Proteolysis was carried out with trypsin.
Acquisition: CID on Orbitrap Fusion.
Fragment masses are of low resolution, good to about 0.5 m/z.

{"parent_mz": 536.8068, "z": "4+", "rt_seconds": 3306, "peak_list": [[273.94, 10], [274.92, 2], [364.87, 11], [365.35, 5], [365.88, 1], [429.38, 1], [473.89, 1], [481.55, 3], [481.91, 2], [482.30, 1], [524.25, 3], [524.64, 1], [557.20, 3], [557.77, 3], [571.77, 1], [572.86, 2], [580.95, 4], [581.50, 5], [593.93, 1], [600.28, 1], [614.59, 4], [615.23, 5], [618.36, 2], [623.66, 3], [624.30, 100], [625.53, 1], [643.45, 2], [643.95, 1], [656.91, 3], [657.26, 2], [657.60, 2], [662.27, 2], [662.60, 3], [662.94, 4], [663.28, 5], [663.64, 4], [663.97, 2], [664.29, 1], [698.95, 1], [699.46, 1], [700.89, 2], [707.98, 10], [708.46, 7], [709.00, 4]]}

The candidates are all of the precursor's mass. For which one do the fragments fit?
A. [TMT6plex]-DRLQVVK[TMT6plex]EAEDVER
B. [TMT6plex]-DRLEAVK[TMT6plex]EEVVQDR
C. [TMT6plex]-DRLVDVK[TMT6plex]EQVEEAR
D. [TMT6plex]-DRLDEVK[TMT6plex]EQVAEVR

[TMT6plex]-DRLDEVK[TMT6plex]EQVAEVR, listed as D. Matching b and y ions: 4 for A, 4 for B, 5 for C and 17 for D.

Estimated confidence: confident
Fragment assignments:
273.94  y2+
624.30  b12+++
708.46  y10++